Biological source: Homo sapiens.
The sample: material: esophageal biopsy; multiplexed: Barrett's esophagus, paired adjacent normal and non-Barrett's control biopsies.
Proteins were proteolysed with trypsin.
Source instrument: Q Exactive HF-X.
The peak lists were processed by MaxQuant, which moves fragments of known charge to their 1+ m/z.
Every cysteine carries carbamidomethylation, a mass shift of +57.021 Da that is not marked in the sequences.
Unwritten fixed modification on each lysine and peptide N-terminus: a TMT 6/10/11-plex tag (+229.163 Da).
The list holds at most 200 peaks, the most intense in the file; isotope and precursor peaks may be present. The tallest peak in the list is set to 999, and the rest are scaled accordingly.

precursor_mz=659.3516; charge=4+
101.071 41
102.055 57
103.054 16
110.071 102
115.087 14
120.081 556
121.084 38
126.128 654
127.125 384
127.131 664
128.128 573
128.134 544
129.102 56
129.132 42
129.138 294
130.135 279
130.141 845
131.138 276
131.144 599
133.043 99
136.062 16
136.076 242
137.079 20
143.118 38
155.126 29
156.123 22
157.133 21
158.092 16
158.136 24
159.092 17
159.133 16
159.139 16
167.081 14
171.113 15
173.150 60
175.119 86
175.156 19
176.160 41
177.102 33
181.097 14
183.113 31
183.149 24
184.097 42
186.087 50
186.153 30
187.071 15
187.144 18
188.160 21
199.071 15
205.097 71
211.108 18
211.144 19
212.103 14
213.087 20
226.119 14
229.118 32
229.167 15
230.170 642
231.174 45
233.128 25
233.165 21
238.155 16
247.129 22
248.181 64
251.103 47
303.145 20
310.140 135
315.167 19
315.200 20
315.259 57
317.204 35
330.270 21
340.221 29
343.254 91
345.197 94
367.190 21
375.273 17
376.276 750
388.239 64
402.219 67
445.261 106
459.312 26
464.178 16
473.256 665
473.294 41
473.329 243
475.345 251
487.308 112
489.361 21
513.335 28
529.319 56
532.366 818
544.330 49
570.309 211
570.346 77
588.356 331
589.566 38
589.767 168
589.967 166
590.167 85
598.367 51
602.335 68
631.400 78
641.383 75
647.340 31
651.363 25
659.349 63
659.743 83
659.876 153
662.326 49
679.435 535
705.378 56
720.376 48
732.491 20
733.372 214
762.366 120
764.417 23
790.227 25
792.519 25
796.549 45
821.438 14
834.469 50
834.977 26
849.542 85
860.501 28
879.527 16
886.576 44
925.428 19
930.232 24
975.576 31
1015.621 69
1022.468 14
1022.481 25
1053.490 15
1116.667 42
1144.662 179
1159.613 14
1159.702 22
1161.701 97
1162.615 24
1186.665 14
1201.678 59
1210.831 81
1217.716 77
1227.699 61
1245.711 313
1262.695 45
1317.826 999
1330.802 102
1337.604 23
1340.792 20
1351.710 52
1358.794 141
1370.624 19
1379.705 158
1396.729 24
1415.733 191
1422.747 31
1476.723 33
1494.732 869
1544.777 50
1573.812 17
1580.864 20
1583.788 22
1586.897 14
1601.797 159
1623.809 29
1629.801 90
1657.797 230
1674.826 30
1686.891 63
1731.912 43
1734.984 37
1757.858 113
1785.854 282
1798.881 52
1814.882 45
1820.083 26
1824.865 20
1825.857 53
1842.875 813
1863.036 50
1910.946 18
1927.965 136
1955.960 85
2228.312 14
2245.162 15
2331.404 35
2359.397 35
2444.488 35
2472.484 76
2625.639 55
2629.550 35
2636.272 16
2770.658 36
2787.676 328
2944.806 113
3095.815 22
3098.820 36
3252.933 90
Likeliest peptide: DGAPYCEKDYQGLFGVK - 99%
Theoretical neutral mass: 2633.3768 Da; Share of listed intensity explained: 65%; Bond coverage: 14 of 16; Protein match: Actin-binding LIM protein 1 (ABLIM1, O14639); Residues: 268-284; Organism: Homo sapiens; Measured neutral mass: 2633.377 Da
Fragment ions:
101.071  Imm-Q
102.055  Imm-E
120.081  Imm-F
121.084  Imm-F iso1
126.128  reporter
127.125  reporter
127.131  reporter
128.128  reporter
128.134  reporter
129.132  reporter
129.138  reporter
130.135  reporter
130.141  reporter
131.138  reporter
131.144  reporter
133.043  Imm-C(cam)
136.076  Imm-Y
137.079  Imm-Y iso1
143.118  int(GL-CO)
158.092  int(QG-CO)
171.113  int(GL)
177.102  int(FG-CO)
186.087  int(QG)
205.097  int(FG)
226.119  int(GAP)
230.170  cleaved tag
231.174  cleaved tag iso1
317.204  a1
340.221  y4^2
345.197  b1
376.276  y1
402.219  b2
445.261  a3
459.312  int(EK-CO)
464.178  int(DYQG)
473.256  b3
473.294  int(KD)
475.345  y2
487.308  int(EK)
532.366  y3
570.309  b4
602.335  int(EKD)
647.340  int(CEK)
659.349  parent^4
679.435  y4
705.378  a5
733.372  b5
762.366  int(CEKD)
764.417  int(KDYQ)
792.519  y5
849.542  y6
1022.481  int(PYCEKD)
1351.710  a8
1379.705  b8
1476.723  b9-H2O
1494.732  b9
1629.801  a10
1657.797  b10
1757.858  a11
1785.854  b11
1814.882  a12
1824.865  b12-H2O
1825.857  b12-NH3
1842.875  b12
1927.965  a13
1955.960  b13